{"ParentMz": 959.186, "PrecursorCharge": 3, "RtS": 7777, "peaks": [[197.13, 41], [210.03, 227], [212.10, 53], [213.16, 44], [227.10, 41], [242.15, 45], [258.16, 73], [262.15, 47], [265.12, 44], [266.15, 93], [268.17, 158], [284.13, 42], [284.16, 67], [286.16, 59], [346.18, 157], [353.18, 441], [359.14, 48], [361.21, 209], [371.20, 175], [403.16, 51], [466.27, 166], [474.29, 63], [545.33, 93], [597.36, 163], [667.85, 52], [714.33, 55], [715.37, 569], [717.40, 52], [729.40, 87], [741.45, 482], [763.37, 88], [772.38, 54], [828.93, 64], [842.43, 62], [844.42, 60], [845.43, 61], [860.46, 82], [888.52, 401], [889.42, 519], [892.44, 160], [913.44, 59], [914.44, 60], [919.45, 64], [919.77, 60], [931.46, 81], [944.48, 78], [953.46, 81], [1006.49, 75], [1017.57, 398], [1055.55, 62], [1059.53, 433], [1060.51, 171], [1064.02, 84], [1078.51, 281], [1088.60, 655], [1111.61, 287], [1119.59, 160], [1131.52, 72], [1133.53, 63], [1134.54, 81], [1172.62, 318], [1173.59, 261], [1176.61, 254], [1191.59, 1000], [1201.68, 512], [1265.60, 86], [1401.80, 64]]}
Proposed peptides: {"EYGADKVESVIPSVSLLAEFPVAIVDK": "fairly confident"}
Molecular formula: C132H211N29O42 | Calculated mass: 2874.5266 Da | Cleavages seen: 12 of 26 | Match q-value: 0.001 | Neutral mass: 2874.536 Da | Residues whose order the peaks leave open: E1-V7, E8-V10, P12-V14, S15-L16, P21-V22, V25-K27
What each peak is:
361.21  y3
474.29  y4
545.33  y5
741.45  y7
888.52  y8
1017.57  y9
1088.60  y10
1201.68  y11
1401.80  y13
763.37  b7
1078.51  b10
1191.59  b11
403.16  b4-H2O
1060.51  b10-H2O
1173.59  b11-H2O
772.38  b15-H2O++
828.93  b16-H2O++
1059.53  b20-NH3++
265.12  a2
197.13  int PV
213.16  int VI
266.15  int PSV-H2O
268.17  int PVA
284.16  int PSV
371.20  int PSVS
597.36  int PSVSLL

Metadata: The proteins were cleaved with trypsin. Analysis was carried out on Q Exactive.